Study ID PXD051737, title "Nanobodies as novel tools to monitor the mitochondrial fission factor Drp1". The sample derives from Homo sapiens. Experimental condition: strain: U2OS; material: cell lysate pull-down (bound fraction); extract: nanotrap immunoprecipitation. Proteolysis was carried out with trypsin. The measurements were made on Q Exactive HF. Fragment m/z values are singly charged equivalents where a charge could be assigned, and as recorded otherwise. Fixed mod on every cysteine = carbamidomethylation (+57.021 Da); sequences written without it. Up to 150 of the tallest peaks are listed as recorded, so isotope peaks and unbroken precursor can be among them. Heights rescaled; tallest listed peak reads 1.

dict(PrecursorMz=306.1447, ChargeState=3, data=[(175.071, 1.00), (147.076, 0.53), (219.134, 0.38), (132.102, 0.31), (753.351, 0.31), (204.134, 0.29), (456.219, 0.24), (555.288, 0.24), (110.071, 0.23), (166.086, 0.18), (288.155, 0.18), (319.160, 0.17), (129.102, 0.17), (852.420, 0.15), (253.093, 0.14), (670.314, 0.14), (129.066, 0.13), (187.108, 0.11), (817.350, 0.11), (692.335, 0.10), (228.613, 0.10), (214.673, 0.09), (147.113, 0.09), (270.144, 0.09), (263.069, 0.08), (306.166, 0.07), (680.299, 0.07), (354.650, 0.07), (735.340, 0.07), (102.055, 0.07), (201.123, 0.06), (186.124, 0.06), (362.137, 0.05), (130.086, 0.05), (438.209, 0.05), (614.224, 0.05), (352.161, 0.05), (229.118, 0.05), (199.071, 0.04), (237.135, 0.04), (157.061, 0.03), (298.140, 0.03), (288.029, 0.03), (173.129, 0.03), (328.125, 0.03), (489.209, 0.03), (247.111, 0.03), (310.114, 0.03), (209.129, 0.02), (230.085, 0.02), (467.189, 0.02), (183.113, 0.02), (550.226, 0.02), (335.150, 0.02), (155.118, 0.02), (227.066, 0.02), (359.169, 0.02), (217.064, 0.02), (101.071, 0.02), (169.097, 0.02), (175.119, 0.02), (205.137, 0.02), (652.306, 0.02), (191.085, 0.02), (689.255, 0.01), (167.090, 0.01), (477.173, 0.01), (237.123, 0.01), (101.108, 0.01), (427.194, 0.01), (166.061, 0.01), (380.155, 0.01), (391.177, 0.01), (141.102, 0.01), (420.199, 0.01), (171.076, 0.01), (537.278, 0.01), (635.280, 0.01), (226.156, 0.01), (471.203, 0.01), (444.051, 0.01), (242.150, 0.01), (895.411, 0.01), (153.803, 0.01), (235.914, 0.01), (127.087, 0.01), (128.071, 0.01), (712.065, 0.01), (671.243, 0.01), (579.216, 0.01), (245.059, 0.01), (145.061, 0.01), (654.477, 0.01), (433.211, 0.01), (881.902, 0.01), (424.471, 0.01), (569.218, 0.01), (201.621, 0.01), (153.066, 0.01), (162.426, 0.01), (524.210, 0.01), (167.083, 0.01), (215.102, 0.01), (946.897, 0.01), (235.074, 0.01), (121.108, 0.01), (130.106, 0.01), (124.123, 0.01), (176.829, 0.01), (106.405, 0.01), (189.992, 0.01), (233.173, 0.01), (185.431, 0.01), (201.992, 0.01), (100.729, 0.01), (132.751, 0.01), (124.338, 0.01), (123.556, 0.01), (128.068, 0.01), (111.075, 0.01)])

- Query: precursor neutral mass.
  It comes to 915.412 Da, via (m/z − 1.00728) × 3.

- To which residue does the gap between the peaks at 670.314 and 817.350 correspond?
  Here the gap is 147.036, a match for methionine (M) with oxidation with its residue mass of 147.035.

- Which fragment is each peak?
  y1 +K	147.113
y2 +G	204.134
y3 +D	319.160
y4 +H	456.219
y4²⁺	228.613
y5 +V	555.288
y6 +D	670.314
y7 +M(+15.99)	817.350
b2 +VM(+15.99)	247.111
b3 +D	362.137
y1-H2O	129.102
y1-NH3	130.086
y2-H2O	186.124
y2-NH3	187.108
y4-H2O	438.209
y5-H2O	537.278
y6-H2O	652.306
y7-CH4SO	753.351
b2-CH4SO	183.113
b3-CH4SO	298.140
int(HDG)	310.114
int(DVH)	352.161
int(DVHD)	467.189
imm K	101.108
imm H	110.071
imm H iso1	111.075
y1-H2O iso1	130.106
y2 iso1	205.137
y4²⁺ iso1	229.118

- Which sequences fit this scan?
  VM(+15.99)DVHDGK (high)